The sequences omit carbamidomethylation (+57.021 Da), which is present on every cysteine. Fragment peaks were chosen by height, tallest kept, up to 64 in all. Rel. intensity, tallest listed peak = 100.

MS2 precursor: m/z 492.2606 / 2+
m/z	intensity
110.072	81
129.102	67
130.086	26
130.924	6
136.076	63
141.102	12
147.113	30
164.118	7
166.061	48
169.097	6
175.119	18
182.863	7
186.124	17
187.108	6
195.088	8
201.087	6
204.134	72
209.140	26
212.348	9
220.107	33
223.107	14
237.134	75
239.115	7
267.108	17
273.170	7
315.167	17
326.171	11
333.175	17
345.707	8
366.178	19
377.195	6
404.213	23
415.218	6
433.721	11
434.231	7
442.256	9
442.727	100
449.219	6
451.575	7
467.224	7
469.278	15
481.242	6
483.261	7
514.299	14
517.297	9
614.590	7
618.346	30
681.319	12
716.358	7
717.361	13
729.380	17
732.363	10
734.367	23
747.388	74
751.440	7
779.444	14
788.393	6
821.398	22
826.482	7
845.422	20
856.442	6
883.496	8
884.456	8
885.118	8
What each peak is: imm H 110.072, y1-H2O 129.102, y1-NH3 130.086, y1 147.113, y2-H2O 186.124, y2-NH3 187.108, int AE 201.087, y2 204.134, a2 209.140, b2 237.134, int HE-CO 239.115, int HE 267.108, y3-H2O 315.167, y3 333.175, b3 366.178, y4 404.213, int ETIA 415.218, y8-H2O 2+ 433.721, y8 2+ 442.727, b4 467.224, int HETI 481.242, parent-H2O 2+ 483.261, y5 517.297, y6 618.346, y7-H2O 729.380, y7 747.388
Candidate: VHETIAEGK
Probability: 99%
Calculated mass: 982.5084 Da
Precursor mass error: -1.7 ppm
Explained intensity: 61%
Cleavages seen: 8 of 8
From protein: Isocitrate dehydrogenase [NAD] subunit 1, mitochondrial (IDH1, P28834)
Protein positions: 326-334
Taxon: Saccharomyces cerevisiae
Specificity: one end was not made by the enzyme

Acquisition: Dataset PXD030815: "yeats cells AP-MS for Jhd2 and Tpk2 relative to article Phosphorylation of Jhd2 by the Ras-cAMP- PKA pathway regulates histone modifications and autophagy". Material from Saccharomyces cerevisiae was analysed. Conditions of this sample: material: affinity-purified protein complexes from cell lysate; medium: YPD rich medium; time: grown to OD600 1.0; extract: anti-FLAG or IgG bead affinity purification, on-bead trypsin digest. Peptides were produced with trypsin as the protease. How were the spectra acquired? On Q Exactive HF, using HCD.